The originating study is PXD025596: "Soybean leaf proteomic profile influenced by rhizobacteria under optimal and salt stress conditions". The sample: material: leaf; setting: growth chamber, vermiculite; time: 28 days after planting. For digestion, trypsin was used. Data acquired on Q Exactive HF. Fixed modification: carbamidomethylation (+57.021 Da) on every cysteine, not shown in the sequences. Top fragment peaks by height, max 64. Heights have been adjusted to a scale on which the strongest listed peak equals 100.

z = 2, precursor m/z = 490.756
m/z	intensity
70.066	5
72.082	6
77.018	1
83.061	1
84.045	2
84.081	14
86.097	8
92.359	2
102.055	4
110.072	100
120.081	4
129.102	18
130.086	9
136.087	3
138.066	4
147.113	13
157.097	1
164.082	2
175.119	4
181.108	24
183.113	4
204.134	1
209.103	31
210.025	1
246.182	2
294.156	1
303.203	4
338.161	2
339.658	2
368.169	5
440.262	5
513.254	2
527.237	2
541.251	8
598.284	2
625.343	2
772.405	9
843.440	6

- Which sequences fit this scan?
    HAFANHGVK: confident, 99%

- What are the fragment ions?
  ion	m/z
imm H	110.072
b2	209.103
a2	181.108
y1-H2O	129.102
imm K-NH3	84.081
y1	147.113
y7	772.405
y1-NH3	130.086
b5	541.251
y8	843.440
imm V	72.082
y4	440.262
b7²⁺	368.169
y3	303.203
imm F	120.081
a5	513.254
y2	246.182
y6	625.343
b3-H2O	338.161
b6²⁺	339.658
internal-HGV	294.156
internal-GV	157.097

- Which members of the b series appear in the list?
  b2, b5, b6 and b7.